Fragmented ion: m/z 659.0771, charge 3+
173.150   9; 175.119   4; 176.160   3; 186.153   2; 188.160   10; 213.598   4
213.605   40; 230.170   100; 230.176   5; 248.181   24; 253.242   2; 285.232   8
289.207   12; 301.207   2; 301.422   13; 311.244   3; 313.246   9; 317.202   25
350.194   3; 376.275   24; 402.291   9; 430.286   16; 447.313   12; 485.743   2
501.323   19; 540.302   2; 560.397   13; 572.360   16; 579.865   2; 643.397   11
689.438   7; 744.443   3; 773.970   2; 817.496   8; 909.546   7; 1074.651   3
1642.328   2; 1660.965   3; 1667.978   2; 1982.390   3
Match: [+229.1629]-SLAAATGK[+229.1629]QELAK[+229.1629] [confident]
Precursor mass error: +0.6 ppm
Share of listed intensity explained: 62%
Bond coverage: 11 of 12
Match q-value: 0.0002
Source protein: Somatostatin (Sst, P60041)
Neutral mass: 1974.209 Da
Order not shown by the fragments: G7-K8
Fragment ions: tag ion (230.170), a1 (289.207), b1 (317.202), y1 (376.275), a2 (402.291), b2 (430.286), y2 (447.313), b3 (501.323), y3 (560.397), b4 (572.360), b8++ (579.865), b5 (643.397), y4 (689.438), b6 (744.443), y5 (817.496)

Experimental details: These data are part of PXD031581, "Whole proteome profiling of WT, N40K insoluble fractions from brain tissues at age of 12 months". Species sampled: Mus musculus. Insoluble proteome of hippocampus from 12-month-old wild-type and N40K transgenic mice (splicing-related Alzheimer's disease model) was profiled to find protein changes in insoluble fractions. Samples were TMT-multiplexed and fractionated by basic pH reverse-phase chromatography before LC-MS/MS. Experimental condition: run type: fraction series; material: hippocampus; time: 12 months of age; extract: RIPA-insoluble fraction (8 M urea, 2% SDS); tmt mix: wild type and N40K transgenic; fraction: 25. The enzyme used for digestion was trypsin. The instrument was Q Exactive HF, and the fragmentation method was HCD.